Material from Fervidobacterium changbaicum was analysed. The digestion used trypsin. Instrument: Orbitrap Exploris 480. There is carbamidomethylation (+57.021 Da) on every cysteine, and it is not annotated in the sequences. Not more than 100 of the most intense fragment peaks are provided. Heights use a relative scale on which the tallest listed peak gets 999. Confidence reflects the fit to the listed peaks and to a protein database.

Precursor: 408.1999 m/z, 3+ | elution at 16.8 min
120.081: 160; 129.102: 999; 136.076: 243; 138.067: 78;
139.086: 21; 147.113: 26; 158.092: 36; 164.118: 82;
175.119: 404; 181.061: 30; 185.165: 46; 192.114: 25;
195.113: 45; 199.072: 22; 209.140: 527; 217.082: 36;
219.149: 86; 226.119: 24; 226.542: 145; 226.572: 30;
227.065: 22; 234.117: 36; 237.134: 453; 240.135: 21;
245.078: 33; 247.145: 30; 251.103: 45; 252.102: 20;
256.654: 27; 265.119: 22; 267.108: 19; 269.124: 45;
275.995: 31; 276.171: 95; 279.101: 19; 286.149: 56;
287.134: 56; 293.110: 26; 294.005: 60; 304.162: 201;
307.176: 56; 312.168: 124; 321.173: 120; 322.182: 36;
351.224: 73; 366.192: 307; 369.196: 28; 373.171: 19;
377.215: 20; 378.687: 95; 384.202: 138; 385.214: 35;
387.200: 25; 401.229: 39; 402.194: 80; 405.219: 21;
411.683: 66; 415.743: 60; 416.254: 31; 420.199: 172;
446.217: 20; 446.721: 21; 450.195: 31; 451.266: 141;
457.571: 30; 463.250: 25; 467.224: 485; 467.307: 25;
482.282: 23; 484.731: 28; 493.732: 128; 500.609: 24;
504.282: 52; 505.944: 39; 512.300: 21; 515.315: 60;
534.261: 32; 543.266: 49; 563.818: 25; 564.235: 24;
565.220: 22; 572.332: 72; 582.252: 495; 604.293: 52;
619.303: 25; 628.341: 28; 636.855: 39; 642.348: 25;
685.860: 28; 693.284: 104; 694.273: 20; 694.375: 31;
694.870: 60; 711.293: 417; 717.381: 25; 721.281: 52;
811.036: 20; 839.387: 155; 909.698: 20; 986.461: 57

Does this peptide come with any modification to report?
The answer is no.

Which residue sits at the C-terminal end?
Arginine, i.e. R.

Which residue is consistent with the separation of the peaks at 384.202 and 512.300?
Spacing 128.098 -> lysine (K), residue mass 128.095.

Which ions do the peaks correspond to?
* 175.119 = y1 +R
* 304.162 = y2 +E
* 467.224 = y3 +Y
* 234.117 = y3++
* 582.252 = y4 +D
* 711.293 = y5 +E
* 839.387 = y6 +K
* 420.199 = y6++
* 986.461 = y7 +F
* 493.732 = y7++
* 543.266 = y8++ +V
* 237.134 = b2 +HV
* 384.202 = b3 +F
* 512.300 = b4 +K
* 256.654 = b4++
* 321.173 = b5++ +E
* 378.687 = b6++ +D
* 158.092 = y1-NH3
* 286.149 = y2-H2O
* 287.134 = y2-NH3
* 450.195 = y3-NH3
* 564.235 = y4-H2O
* 565.220 = y4-NH3
* 693.284 = y5-H2O
* 694.273 = y5-NH3
* 411.683 = y6-NH3++
* 484.731 = y7-H2O++
* 534.261 = y8-H2O++
* 366.192 = b3-H2O
* 312.168 = b5-H2O++
* 209.140 = a2
* 402.194 = parent-H2O+++
* 217.082 = int(ED-CO)
* 219.149 = int(VF-CO)
* 227.065 = int(ED-H2O)
* 245.078 = int(ED)
* 247.145 = int(VF)
* 276.171 = int(FK)
* 373.171 = int(KED)
* 504.282 = int(VFKE)
* 120.081 = imm. F
* 136.076 = imm. Y

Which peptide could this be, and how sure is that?
* HVFKEDYER (prob. 0.99)